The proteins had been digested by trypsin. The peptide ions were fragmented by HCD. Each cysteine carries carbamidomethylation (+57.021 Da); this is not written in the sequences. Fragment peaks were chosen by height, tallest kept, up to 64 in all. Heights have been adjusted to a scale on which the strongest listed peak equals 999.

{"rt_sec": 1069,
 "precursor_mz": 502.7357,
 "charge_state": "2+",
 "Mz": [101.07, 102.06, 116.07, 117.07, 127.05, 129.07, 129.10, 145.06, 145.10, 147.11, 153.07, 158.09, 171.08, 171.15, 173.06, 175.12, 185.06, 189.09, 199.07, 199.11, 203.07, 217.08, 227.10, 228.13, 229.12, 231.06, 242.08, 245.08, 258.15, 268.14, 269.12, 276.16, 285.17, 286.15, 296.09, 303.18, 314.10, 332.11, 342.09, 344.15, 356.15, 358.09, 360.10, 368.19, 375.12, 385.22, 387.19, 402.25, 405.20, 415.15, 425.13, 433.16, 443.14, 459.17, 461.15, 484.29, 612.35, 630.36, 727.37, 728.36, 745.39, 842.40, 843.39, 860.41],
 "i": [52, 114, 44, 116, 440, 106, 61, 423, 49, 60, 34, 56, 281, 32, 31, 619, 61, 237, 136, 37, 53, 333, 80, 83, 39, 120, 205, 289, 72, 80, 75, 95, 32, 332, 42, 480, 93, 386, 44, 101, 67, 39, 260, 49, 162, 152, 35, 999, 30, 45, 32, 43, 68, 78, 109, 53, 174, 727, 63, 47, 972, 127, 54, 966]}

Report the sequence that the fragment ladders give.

The precursor is at m/z 502.7357, its charge is 2+, and its neutral mass is 1003.457 Da.

y series, C-terminal residue first, counted from water plus a proton (19.018):
y1 175.12: +156.10 = R
y2 303.18: +128.06 = Q
y3 402.25: +99.07 = V
y5 630.36: +228.11 = a gap, perhaps D + L/I, or E + V, or M + P
y6 745.39: +115.03 = D
y7 860.41: +115.02 = D
From the last y ion up to MH+: 144.05 = a gap, perhaps G + S

b ladder as read from the N-terminus, with a proton (1.007) as the base:
b? 145.06: +144.05 = a gap, perhaps G + S
b? 375.12: +230.06 = a mass that would fit D + D

Result: <144.05>DD<228.11>VQR, incomplete where a mass is shown.

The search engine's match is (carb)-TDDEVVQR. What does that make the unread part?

144.05 Da is (carb)-T, whose residues add up to 144.053.
228.11 Da is EV, whose residues add up to 228.111.
Its calculated mass is 1003.457 Da, and the precursor gives 1003.457.

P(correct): 99%
Interpreted peaks: y1 175.12 | y2 303.18 | y3 402.25 | y5 630.36 | y6 745.39 | y7 860.41 | b1 145.06 | b3 375.12 | y1-NH3 158.09 | y2-H2O 285.17 | y2-NH3 286.15 | y3-NH3 385.22 | y4-NH3 484.29 | y5-H2O 612.35 | y6-H2O 727.37 | y6-NH3 728.36 | y7-H2O 842.40 | y7-NH3 843.39 | b2-H2O 242.08 | a1 117.07 | internal DD-CO 203.07 | internal DE-CO 217.08 | internal VQ 228.13 | internal EV 229.12 | internal DD 231.06 | internal DE 245.08 | internal DDE-H2O 342.09 | internal DEV 344.15 | internal DDE 360.10 | internal DDEV 459.17 | Q immonium 101.07 | E immonium 102.06